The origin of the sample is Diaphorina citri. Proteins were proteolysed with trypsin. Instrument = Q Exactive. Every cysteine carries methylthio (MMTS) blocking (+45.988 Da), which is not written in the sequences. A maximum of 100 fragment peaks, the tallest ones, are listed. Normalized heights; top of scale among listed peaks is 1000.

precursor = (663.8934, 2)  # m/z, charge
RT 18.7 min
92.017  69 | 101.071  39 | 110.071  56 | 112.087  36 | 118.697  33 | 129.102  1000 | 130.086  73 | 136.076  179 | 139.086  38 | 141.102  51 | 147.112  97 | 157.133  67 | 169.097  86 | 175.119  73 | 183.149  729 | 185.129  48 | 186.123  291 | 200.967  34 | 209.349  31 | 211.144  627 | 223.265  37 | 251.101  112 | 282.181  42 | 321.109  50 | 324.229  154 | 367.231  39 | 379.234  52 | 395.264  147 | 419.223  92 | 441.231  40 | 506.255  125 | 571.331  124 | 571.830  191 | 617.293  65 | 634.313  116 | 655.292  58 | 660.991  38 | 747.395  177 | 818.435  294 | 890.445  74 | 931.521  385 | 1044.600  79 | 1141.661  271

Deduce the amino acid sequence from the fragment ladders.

Precursor (2+) at m/z 663.8934: neutral mass 1325.772 Da.

y ions, from the C-terminus, starting at water plus a proton (19.018):
y1 147.112: +128.094 = K
y ion 419.223: +272.111 = an open gap
y ion 506.255: +87.032 = S
y ion 634.313: +128.058 = Q
y ion 747.395: +113.082 = L/I
y ion 818.435: +71.040 = A
y ion 931.521: +113.086 = L/I
y ion 1044.600: +113.079 = L/I
y ion 1141.661: +97.061 = P
From the final y ion to the full peptide (MH+): 185.12 = a gap (could be G + K, in either order)

From these steps alone: [gap 185.12]PLLALQS[gap 272.111]K. Each L may be isoleucine.

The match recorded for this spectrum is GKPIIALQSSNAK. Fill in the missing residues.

- GK: calculated 185.116, observed 185.12
- SNA: calculated 272.112, observed 272.111
Calculated mass 1325.767 Da; observed 1325.772 Da.

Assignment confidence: almost certain
Peak assignments: 101.071 -> Q immonium | 129.102 -> y1-H2O | 130.086 -> y1-NH3 | 147.112 -> y1 | 169.097 -> b2-NH3 | 186.123 -> b2 | 282.181 -> b6-NH3^2 | 324.229 -> int(PII) | 379.234 -> b4-NH3 | 395.264 -> int(PIIA) | 419.223 -> y4 | 506.255 -> y5 | 571.331 -> y11^2 | 617.293 -> y6-NH3 | 634.313 -> y6 | 747.395 -> y7 | 818.435 -> y8 | 931.521 -> y9 | 1044.600 -> y10 | 1141.661 -> y11